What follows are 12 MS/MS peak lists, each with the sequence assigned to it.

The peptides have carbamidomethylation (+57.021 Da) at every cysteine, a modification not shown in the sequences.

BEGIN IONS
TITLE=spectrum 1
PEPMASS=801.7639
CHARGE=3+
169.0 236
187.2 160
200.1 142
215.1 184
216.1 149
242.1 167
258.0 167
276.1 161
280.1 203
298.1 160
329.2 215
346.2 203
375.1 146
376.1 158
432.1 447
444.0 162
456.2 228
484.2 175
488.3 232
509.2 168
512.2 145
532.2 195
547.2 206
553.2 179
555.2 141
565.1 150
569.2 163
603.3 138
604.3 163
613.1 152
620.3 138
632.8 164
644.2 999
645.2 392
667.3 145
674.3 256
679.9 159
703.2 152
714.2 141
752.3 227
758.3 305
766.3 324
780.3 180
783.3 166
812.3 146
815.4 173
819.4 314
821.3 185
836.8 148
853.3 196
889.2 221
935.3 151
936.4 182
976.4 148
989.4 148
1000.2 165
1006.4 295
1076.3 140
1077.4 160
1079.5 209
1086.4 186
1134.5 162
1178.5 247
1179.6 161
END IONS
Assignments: 276.1 -> y2 +EK | 375.1 -> y3 +V | 488.3 -> y4 +L | 603.3 -> y5 +D | 674.3 -> y6 +A | 821.3 -> y7 +F | 935.3 -> y8 +N | 1006.4 -> y9 +A | 1077.4 -> y10 +A | 1178.5 -> y11 +T | 215.1 -> b2 +IT | 456.2 -> b4 +IQ | 569.2 -> b5 +L | 989.4 -> y9-NH3 | 604.3 -> b12-H2O++ | 187.2 -> a2 | 758.3 -> y15-H2O++ or y15-NH3++ | 1179.6 -> y11 M+1
Ranking: {"ITIQLNTSSAPVTAANFADLVEK": 0.99}
Molecular formula: C106H175N27O36
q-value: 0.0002
Taxon: Trichodesmium erythraeum
Observed mass: 2402.270 Da

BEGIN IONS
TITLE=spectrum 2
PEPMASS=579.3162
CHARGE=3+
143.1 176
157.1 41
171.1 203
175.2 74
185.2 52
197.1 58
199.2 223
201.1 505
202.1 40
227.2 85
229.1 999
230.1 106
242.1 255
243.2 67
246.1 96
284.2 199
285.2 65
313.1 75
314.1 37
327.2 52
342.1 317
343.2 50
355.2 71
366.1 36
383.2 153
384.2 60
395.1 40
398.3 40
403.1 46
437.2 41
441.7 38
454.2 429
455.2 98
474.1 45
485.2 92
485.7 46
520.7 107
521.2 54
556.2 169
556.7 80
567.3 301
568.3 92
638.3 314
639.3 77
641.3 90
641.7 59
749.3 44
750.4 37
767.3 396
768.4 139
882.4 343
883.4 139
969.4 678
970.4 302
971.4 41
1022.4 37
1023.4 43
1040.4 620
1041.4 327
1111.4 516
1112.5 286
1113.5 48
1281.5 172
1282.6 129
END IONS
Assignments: 175.2 -> y1 +R | 246.1 -> y2 +A | 383.2 -> y3 +H | 454.2 -> y4 +A | 567.3 -> y5 +I | 284.2 -> y5++ | 638.3 -> y6 +A | 767.3 -> y7 +E | 882.4 -> y8 +D | 441.7 -> y8++ | 969.4 -> y9 +S | 1040.4 -> y10 +A | 520.7 -> y10++ | 1111.4 -> y11 +A | 556.2 -> y11++ | 1281.5 -> y13 +GL | 641.3 -> y13++ | 229.1 -> b2 +VE | 342.1 -> b3 +L | 157.1 -> y1-H2O | 366.1 -> y3-NH3 | 1022.4 -> y10-H2O | 1023.4 -> y10-NH3 | 201.1 -> a2 | 485.2 -> y9++ or b10++ | 568.3 -> y5 M+1 | 639.3 -> y6 M+1 | 768.4 -> y7 M+1 | 883.4 -> y8 M+1 | 970.4 -> y9 M+1 | 1041.4 -> y10 M+1 | 1112.5 -> y11 M+1
Ranking: {"VELIGLAASDEAIAHAR": 0.99}
Molecular formula: C75H126N22O25
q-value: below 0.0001
Taxon: Trichodesmium erythraeum
Observed mass: 1734.927 Da

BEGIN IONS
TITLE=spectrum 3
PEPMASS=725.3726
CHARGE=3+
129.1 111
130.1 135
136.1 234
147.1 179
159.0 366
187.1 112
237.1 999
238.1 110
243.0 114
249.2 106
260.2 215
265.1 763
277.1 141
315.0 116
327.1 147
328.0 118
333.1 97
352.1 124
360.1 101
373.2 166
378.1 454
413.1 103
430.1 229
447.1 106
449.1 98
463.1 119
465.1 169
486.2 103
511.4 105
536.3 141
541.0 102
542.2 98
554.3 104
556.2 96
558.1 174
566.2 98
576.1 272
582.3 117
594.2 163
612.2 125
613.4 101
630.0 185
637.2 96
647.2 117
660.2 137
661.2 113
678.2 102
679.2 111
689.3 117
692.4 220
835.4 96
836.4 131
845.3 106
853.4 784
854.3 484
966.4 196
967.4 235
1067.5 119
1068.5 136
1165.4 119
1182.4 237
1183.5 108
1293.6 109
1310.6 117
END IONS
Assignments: 147.1 -> y1 +K | 260.2 -> y2 +L | 373.2 -> y3 +L | 187.1 -> y3++ | 536.3 -> y4 +Y | 637.2 -> y5 +T | 853.4 -> y7 +ES | 966.4 -> y8 +I | 1067.5 -> y9 +T | 1182.4 -> y10 +D | 1310.6 -> y11 +Q | 265.1 -> b2 +TY | 378.1 -> b3 +L | 678.2 -> b6 +VNS | 554.3 -> b9++ +WQD | 129.1 -> y1-H2O | 835.4 -> y7-H2O | 360.1 -> b3-H2O | 660.2 -> b6-H2O | 237.1 -> a2 | 836.4 -> y7-NH3 or a7 | 1293.6 -> y11-NH3 or a11 | 136.1 -> imm. Y | 159.0 -> imm. W | 854.3 -> y7 M+1 | 1183.5 -> y10 M+1
Ranking: {"TYLVNSWQDTIESTYLLK": 0.99}
Molecular formula: C100H152N22O32
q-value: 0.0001
Taxon: Trichodesmium erythraeum
Observed mass: 2173.096 Da

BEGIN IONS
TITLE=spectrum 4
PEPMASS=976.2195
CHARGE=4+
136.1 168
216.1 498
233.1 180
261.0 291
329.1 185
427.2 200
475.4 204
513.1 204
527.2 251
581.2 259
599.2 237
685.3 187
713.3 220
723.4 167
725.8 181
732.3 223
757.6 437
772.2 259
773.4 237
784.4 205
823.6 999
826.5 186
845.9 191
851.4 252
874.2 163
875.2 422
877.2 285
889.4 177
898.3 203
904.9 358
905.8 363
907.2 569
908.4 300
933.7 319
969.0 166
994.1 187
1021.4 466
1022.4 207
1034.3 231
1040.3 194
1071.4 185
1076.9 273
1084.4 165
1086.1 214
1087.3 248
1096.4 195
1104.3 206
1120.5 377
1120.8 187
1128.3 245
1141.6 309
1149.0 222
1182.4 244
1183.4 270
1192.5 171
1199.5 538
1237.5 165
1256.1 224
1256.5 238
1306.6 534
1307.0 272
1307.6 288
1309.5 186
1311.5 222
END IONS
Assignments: 581.2 -> y4 | 907.2 -> y7 +PND | 1021.4 -> y8 +N | 1120.5 -> y9 +V | 1096.4 -> y20++ | 1311.5 -> y24++ | 1086.1 -> y30+++ | 261.0 -> b2 +YP | 1182.4 -> b11 | 904.9 -> b17++ | 969.0 -> b18++ +E | 1141.6 -> b21++ +TML | 1306.6 -> b25++ | 889.4 -> y7-H2O | 233.1 -> a2 | 908.4 -> y7 M+1 | 1022.4 -> y8 M+1
Ranking: {"YPLTDGSGYVEVATTRPETMLGDTGVAVNPNDDRYK": 0.90}
Molecular formula: C168H261N45O60S
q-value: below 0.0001
Taxon: Trichodesmium erythraeum
Observed mass: 3900.849 Da

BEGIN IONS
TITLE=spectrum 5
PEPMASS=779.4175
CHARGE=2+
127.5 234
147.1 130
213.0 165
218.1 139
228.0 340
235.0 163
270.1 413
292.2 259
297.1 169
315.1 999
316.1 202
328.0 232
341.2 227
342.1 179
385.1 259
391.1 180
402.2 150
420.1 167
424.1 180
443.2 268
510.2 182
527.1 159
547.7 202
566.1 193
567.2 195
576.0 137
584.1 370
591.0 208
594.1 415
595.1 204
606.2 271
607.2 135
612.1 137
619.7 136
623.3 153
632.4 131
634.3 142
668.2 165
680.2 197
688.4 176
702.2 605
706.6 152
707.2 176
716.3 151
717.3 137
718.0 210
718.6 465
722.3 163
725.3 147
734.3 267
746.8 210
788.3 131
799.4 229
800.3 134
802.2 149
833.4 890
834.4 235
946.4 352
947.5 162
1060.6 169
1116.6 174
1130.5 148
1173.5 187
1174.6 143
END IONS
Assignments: 147.1 -> y1 +K | 218.1 -> y2 +A | 315.1 -> y3 +P | 443.2 -> y4 +K | 606.2 -> y5 +Y | 734.3 -> y6 +Q | 833.4 -> y7 +V | 946.4 -> y8 +I | 1116.6 -> y10 +GL | 702.2 -> y13++ +DDG | 270.1 -> b3 +GPD | 385.1 -> b4 +D | 612.1 -> b7 +GGL | 725.3 -> b8 +I | 297.1 -> y3-H2O | 716.3 -> y6-H2O | 424.1 -> b5-H2O | 594.1 -> b7-H2O | 707.2 -> b8-H2O | 584.1 -> a7 | 595.1 -> b7-H2O M+1 | 607.2 -> y5 M+1 | 834.4 -> y7 M+1 | 947.5 -> y8 M+1
Ranking: {"GPDDGGLIVQYKPAK": 0.99}
Molecular formula: C70H112N18O22
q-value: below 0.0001
Taxon: Trichodesmium erythraeum
Observed mass: 1556.820 Da

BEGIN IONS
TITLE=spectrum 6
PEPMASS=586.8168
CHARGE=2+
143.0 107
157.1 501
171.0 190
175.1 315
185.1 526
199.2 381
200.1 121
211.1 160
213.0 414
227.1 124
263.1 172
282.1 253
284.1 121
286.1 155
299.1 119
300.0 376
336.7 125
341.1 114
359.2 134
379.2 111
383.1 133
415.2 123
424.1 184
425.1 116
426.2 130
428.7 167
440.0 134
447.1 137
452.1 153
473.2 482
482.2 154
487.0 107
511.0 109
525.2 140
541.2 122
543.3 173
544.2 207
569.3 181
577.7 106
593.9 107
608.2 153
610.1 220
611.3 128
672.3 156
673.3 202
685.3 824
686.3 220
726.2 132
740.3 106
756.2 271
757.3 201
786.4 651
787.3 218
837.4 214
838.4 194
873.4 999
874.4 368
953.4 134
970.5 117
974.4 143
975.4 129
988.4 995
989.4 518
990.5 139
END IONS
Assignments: 175.1 -> y1 +R | 359.2 -> y3 +IA | 473.2 -> y4 +N | 685.3 -> y6 +VL | 786.4 -> y7 +T | 873.4 -> y8 +S | 988.4 -> y9 +D | 543.3 -> y10++ +P | 185.1 -> b2 +SP | 300.0 -> b3 +D | 341.1 -> y3-H2O | 282.1 -> b3-H2O | 157.1 -> a2 or y1-H2O | 569.3 -> y5-NH3 or b6-H2O | 970.5 -> y9-H2O or a10 | 577.7 -> precursor-H2O++ | 686.3 -> y6 M+1 | 787.3 -> y7 M+1 | 874.4 -> y8 M+1 | 989.4 -> y9 M+1
Ranking: {"SPDSTVLNIAR": 0.99}
Molecular formula: C49H85N15O18
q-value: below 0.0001
Taxon: Trichodesmium erythraeum
Observed mass: 1171.619 Da

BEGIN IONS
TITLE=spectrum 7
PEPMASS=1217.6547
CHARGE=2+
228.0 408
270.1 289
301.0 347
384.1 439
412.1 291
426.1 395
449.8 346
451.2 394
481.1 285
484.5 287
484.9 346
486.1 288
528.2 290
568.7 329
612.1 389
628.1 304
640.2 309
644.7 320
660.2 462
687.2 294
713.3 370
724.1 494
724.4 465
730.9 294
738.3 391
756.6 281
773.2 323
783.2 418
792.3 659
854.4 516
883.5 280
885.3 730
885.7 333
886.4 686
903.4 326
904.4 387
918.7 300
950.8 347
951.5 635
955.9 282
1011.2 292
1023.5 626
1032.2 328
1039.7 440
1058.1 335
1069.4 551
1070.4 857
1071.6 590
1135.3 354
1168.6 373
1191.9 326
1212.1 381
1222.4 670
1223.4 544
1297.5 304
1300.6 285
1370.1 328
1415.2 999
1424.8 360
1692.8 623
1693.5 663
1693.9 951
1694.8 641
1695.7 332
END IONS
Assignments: 660.2 -> y5 | 885.3 -> y7 +PQ | 1070.4 -> y9 +GQ | 1424.8 -> y12 +QLL | 713.3 -> y12++ | 1692.8 -> y15 +PGN | 903.4 -> y16++ +L | 228.0 -> b2 +QV | 612.1 -> b6-NH3 | 1071.6 -> y9 M+1
Ranking: {"QVSWGALPGNQLLGQPQPIFQR": 0.90}
Molecular formula: C111H172N32O30
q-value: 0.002
Taxon: Trichodesmium erythraeum
Observed mass: 2433.295 Da

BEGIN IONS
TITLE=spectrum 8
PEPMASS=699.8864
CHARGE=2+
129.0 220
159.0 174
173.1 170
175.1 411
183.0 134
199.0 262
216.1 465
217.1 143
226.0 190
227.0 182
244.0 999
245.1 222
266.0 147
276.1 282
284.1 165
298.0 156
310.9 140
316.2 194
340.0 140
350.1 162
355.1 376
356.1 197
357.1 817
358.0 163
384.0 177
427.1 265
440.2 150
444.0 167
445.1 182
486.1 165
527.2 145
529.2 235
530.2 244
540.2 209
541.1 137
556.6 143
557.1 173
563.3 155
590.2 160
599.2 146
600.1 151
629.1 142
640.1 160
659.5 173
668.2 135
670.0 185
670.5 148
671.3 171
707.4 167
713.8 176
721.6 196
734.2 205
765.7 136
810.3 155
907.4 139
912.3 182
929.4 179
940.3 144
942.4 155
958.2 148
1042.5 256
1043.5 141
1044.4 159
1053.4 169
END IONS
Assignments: 486.1 -> y4 | 599.2 -> y5 +L | 929.4 -> y8 +QMA | 1042.5 -> y9 +L | 357.1 -> b3 +NEI | 129.0 -> y1-H2O | 355.1 -> y3-H2O | 226.0 -> b2-H2O | 340.0 -> b3-NH3 | 216.1 -> a2 | 244.0 -> b2 or y2 | 358.0 -> b3 M+1 | 1043.5 -> y9 M+1
Ranking: {"NEILQMALLEPK": 0.99}
Molecular formula: C62H107N15O19S
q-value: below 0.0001
Taxon: Trichodesmium erythraeum
Observed mass: 1397.758 Da

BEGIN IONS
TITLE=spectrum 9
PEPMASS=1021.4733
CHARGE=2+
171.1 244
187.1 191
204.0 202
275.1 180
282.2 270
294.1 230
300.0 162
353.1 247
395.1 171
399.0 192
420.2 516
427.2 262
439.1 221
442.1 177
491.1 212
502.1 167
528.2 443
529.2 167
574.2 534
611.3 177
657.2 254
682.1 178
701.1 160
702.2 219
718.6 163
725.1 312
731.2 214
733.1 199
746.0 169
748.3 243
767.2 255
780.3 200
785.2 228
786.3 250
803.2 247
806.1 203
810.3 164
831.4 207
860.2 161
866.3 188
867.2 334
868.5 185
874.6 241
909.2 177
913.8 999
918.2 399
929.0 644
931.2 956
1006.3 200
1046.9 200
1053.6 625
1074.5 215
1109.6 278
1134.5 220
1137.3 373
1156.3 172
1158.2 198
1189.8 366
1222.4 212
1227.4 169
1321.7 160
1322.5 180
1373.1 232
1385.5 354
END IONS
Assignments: 204.0 -> y2 +GK | 420.2 -> y4 +SE | 491.1 -> y5 +A | 867.2 -> y8 +TQM[+15.9949] | 1385.5 -> y13 | 300.0 -> b3 +TPT | 528.2 -> b5 +LD | 657.2 -> b6 +E | 395.1 -> b4-H2O | 786.3 -> b7-H2O | 171.1 -> a2 | 529.2 -> b5 M+1
Ranking: {"TPTLDEFGSNLTQM[+15.9949]ASEGK": 0.90}
Molecular formula: C85H136N22O34S
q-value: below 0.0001
Taxon: Trichodesmium erythraeum
Observed mass: 2040.932 Da

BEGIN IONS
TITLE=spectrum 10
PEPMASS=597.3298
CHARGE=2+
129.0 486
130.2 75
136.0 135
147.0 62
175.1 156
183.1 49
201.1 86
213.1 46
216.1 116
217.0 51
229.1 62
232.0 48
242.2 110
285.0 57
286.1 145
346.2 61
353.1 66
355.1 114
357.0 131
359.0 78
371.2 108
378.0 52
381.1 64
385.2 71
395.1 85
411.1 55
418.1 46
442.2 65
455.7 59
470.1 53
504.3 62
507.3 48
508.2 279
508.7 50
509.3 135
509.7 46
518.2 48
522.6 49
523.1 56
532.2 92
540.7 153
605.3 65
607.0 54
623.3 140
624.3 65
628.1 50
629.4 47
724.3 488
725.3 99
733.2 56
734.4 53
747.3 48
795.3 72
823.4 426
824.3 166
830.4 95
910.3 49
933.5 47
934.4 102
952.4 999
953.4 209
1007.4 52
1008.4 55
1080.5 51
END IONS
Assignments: 175.1 -> y1 +R | 232.0 -> y2 +G | 395.1 -> y3 +Y | 508.2 -> y4 +I | 623.3 -> y5 +D | 724.3 -> y6 +T | 823.4 -> y7 +V | 952.4 -> y8 +E | 1080.5 -> y9 +K | 540.7 -> y9++ | 242.2 -> b2 +LK | 371.2 -> b3 +E | 470.1 -> b4 +V | 286.1 -> b5++ +T | 605.3 -> y5-H2O | 934.4 -> y8-H2O | 353.1 -> b3-H2O | 442.2 -> a4 | 136.0 -> imm. Y | 624.3 -> y5 M+1 | 725.3 -> y6 M+1 | 824.3 -> y7 M+1 | 953.4 -> y8 M+1
Ranking: {"LKEVTDIYGR": 0.99}
Molecular formula: C53H88N14O17
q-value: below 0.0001
Taxon: Trichodesmium erythraeum
Observed mass: 1192.645 Da

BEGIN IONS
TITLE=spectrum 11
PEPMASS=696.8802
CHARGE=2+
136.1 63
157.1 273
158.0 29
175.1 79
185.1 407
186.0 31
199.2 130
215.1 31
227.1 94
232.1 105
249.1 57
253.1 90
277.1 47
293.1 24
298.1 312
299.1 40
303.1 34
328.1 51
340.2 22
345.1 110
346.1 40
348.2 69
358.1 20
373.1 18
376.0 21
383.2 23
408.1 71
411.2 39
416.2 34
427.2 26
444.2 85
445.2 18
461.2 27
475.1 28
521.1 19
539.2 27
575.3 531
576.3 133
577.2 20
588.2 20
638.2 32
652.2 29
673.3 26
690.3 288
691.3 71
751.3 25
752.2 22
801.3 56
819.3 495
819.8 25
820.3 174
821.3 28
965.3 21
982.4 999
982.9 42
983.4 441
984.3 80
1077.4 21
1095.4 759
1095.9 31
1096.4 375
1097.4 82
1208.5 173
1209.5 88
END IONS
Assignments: 175.1 -> y1 +R | 232.1 -> y2 +G | 345.1 -> y3 +L | 444.2 -> y4 +V | 575.3 -> y5 +M | 690.3 -> y6 +D | 819.3 -> y7 +E | 982.4 -> y8 +Y | 1095.4 -> y9 +L | 1208.5 -> y10 +I | 185.1 -> b2 +AL | 298.1 -> b3 +I | 411.2 -> b4 +L | 215.1 -> y2-NH3 | 328.1 -> y3-NH3 | 427.2 -> y4-NH3 | 673.3 -> y6-NH3 | 965.3 -> y8-NH3 | 383.2 -> a4 | 157.1 -> a2 or y1-H2O | 136.1 -> imm. Y | 445.2 -> y4 M+1 | 576.3 -> y5 M+1 | 691.3 -> y6 M+1 | 1209.5 -> y10 M+1
Ranking: {"ALILYEDMVLGR": 0.99}
Molecular formula: C63H105N15O18S
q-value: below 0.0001
Taxon: Trichodesmium erythraeum
Observed mass: 1391.746 Da

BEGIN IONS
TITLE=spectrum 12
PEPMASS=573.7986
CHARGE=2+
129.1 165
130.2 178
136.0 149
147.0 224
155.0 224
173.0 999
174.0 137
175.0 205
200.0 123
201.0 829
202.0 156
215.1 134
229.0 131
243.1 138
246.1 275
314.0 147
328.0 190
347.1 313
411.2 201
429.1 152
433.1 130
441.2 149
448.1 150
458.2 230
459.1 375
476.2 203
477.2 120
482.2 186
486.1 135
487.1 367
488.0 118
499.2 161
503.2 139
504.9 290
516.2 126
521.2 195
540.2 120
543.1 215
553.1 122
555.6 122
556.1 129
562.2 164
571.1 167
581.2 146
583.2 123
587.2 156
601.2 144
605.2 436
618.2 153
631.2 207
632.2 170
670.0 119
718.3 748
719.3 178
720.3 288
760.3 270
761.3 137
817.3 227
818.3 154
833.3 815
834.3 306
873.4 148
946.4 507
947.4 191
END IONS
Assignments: 147.0 -> y1 +K | 347.1 -> y3 +SI | 476.2 -> y4 +E | 605.2 -> y5 +E | 718.3 -> y6 +L | 833.3 -> y7 +D | 946.4 -> y8 +L | 201.0 -> b2 +AE | 314.0 -> b3 +L | 429.1 -> b4 +D | 129.1 -> y1-H2O | 243.1 -> y2-NH3 | 458.2 -> y4-H2O | 587.2 -> y5-H2O | 411.2 -> b4-H2O | 173.0 -> a2 | 719.3 -> y6 M+1 | 834.3 -> y7 M+1 | 947.4 -> y8 M+1
Ranking: {"AELDLEESIK": 0.99}
Molecular formula: C49H83N11O20
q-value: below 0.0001
Taxon: Trichodesmium erythraeum
Observed mass: 1145.583 Da

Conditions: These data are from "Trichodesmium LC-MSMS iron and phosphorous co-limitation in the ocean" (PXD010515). The sample was prepared from Trichodesmium erythraeum IMS101. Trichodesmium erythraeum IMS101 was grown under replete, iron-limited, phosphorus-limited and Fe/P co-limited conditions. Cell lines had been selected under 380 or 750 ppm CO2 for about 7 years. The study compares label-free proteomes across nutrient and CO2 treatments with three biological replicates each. The sample: strain: IMS101. Proteins were cut into peptides with trypsin. The spectra were recorded on Orbitrap Fusion. The fragment scans are low resolution (about ±0.5 m/z).